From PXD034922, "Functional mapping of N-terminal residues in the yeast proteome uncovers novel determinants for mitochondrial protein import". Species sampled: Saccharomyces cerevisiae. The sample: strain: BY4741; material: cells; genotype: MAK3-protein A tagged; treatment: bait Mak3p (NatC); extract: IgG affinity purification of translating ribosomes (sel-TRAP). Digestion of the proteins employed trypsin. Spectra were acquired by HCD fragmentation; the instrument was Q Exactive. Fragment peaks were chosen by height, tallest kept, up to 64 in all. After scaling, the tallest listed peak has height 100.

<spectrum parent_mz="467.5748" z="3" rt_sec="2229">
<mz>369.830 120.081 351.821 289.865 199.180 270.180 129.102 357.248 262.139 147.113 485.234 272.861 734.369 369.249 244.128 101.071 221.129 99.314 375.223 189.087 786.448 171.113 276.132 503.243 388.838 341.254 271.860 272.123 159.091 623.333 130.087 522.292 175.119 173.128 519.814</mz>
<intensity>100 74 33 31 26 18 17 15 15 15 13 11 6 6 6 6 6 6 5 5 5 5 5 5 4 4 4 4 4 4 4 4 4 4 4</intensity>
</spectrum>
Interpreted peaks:
  101.071 immonium Q
  120.081 immonium F
  129.102 y1-H2O
  130.087 y1-NH3
  147.113 y1
  244.128 b2
  262.139 y2
  375.223 y3
  485.234 b5-H2O
  503.243 b5
  522.292 y4
  623.333 y5
  734.369 y6-NH3
Candidate: KDTASFQTFLDK
Match probability: 99%
Precursor mass error: +3.0 ppm
From protein: U3 small nucleolar RNA-associated protein 10 (UTP10, P42945)
Residues: 460-471
Measured neutral mass: 1399.703 Da